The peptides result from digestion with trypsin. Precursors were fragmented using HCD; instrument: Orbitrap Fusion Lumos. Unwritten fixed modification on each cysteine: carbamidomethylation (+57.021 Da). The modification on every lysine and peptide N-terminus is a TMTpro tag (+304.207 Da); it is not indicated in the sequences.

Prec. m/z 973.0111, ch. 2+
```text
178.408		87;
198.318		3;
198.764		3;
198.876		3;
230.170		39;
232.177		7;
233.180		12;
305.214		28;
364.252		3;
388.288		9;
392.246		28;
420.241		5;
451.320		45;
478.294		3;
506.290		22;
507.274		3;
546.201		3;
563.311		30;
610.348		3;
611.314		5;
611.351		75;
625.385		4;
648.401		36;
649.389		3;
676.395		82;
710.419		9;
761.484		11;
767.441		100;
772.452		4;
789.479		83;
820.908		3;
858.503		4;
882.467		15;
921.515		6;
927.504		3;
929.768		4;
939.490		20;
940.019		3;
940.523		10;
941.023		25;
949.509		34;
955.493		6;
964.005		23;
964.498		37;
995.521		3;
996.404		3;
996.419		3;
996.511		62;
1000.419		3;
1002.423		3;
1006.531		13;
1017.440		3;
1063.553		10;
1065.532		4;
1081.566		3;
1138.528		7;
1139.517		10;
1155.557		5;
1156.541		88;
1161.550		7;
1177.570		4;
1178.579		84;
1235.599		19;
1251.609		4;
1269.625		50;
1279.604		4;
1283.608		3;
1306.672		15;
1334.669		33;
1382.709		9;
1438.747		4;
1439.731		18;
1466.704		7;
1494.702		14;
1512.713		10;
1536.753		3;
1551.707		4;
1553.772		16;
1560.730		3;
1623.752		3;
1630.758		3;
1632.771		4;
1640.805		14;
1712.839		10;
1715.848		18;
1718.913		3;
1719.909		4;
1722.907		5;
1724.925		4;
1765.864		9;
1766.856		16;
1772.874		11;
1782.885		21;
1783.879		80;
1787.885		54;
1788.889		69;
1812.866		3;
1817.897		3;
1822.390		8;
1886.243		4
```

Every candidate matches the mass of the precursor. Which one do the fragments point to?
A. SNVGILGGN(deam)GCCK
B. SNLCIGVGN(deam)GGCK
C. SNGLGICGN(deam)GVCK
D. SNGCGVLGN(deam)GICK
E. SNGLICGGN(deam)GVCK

The peptide is SNGLICGGN(deam)GVCK (E).

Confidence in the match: 99%
Matched peaks: 451.320: y1; 611.351: y2; 710.419: y3; 767.441: y4; 882.467: y5; 939.490: y6; 996.511: y7; 1156.541: y8; 1269.625: y9; 1382.709: y10; 1439.731: y11; 1553.772: y12; 392.246: b1; 506.290: b2; 563.311: b3; 676.395: b4; 789.479: b5; 949.509: b6; 1006.531: b7; 1063.553: b8; 1178.579: b9; 1235.599: b10; 1334.669: b11; 1494.702: b12; 1139.517: y8-NH3; 1536.753: y12-NH3; 772.452: b5-NH3; 1161.550: b9-NH3; 364.252: a1; 478.294: a2; 648.401: a4; 761.484: a5; 921.515: a6; 1306.672: a11; 1466.704: a12; 964.005: precursor-H2O(2+); 964.498: precursor-NH3(2+); 305.214: intact tag